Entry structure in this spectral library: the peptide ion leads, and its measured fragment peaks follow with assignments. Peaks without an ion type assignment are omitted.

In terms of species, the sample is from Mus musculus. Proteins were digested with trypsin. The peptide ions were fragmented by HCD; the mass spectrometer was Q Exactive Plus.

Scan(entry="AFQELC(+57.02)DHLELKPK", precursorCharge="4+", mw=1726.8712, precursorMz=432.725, peaks=[(120.081, 100, "immonium F"), (129.102, 26, "y1-H2O"), (130.086, 3, "y1-NH3"), (133.043, 5, "immonium C(cam)"), (147.113, 6, "y1"), (191.118, 31, "a2"), (215.139, 22, "internal EL-CO"), (219.113, 6, "b2"), (225.123, 4, "internal EL-H2O"), (226.155, 11, "y2-H2O"), (242.186, 3, "internal LK"), (243.134, 7, "internal EL"), (244.165, 26, "y2"), (253.093, 3, "internal DH"), (372.261, 4, "y3"), (413.125, 3, "internal C(+57.02)DH"), (485.347, 3, "y4"), (526.210, 3, "internal LC(+57.02)DH"), (570.295, 6, "y9²⁺"), (614.388, 5, "y5"), (727.471, 5, "y6")])
Confidence: 99%

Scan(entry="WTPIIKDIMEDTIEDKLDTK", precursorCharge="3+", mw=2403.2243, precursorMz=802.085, peaks=[(248.161, 100, "y2"), (260.140, 39, "a2"), (288.134, 41, "b2"), (604.366, 26, "y5"), (719.391, 21, "y6"), (848.437, 58, "y7"), (953.986, 21, "y16²⁺"), (961.523, 27, "y8"), (1059.062, 38, "y18²⁺"), (1062.569, 25, "y9"), (1306.640, 20, "y11"), (1437.681, 22, "y12"), (1665.790, 21, "y14")])
Confidence: 99%